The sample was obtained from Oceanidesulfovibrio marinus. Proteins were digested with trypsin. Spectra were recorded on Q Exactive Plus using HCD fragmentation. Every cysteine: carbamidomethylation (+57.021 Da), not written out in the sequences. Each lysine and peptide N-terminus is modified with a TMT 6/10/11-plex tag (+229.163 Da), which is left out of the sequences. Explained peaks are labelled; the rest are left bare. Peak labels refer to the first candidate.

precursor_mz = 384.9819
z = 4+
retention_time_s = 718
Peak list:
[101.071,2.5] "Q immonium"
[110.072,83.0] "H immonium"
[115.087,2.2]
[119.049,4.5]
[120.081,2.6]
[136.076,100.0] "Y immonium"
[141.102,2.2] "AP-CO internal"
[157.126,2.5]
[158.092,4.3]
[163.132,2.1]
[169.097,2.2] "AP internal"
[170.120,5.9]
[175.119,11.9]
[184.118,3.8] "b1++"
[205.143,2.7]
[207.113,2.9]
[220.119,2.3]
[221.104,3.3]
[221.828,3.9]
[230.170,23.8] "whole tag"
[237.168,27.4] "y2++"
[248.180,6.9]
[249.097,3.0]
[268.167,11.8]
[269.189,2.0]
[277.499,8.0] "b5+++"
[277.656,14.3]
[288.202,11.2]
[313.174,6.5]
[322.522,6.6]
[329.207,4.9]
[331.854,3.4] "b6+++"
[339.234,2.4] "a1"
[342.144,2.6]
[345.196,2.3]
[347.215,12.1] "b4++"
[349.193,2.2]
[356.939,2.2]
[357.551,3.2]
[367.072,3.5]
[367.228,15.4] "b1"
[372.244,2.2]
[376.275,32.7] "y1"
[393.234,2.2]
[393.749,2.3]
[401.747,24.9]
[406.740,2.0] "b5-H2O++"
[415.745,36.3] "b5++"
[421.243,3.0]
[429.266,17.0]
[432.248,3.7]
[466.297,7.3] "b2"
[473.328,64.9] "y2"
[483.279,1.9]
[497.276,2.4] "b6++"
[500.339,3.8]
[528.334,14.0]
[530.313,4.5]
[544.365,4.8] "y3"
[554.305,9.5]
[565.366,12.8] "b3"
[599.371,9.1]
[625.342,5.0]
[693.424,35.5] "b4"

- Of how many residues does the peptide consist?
  Its length is 9 residues.

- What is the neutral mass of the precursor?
  With 1.00728 as the proton mass, (m/z − 1.00728) × 4 = 1535.898 Da.

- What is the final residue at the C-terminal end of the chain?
  It is lysine (K).

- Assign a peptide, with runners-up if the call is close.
  HVVQHYAPK, probability 0.99

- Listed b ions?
  b1, b2, b3, b4, b5 and b6.

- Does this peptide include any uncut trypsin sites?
  Count: 0.

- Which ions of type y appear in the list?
  y1, y2 and y3.

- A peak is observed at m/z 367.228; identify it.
  m/z 367.228 is b1: the first residue (H), charge 1+.